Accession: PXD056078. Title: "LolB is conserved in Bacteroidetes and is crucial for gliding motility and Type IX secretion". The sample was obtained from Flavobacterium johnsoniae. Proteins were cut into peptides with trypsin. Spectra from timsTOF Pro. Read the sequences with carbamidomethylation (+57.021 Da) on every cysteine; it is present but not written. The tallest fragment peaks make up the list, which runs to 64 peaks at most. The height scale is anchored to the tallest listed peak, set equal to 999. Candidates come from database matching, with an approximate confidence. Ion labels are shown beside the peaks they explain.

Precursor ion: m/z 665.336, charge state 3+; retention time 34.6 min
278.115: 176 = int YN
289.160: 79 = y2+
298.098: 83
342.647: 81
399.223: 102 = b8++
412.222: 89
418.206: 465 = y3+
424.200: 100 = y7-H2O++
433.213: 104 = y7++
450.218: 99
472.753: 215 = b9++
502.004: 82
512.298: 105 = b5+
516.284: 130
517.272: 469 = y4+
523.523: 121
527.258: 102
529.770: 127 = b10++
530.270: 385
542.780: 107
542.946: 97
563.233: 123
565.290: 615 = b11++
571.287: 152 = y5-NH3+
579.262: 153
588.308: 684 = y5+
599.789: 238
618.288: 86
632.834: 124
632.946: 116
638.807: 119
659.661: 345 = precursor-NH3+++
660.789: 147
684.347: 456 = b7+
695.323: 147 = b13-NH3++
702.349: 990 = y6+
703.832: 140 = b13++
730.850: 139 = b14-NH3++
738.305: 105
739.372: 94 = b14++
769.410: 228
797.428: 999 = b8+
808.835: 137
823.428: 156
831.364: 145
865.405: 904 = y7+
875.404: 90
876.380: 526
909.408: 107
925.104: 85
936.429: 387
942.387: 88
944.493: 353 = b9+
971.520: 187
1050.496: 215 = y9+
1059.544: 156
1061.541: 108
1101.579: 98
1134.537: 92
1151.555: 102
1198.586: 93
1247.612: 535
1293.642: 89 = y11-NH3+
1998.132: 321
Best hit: AGIRNN[Deamidated]GIFNAYNAVENR (confidence 85%); or AGIRN[Deamidated]NGIFNAYNAVENR (confidence 5%)
The peaks do not settle the modification site.
Modified residues: deamidation on N6; Intensity explained: 57%; Bonds covered: 11 of 17; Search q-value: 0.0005; Order not shown by the fragments: A1-N5, N6-G7, N17-R18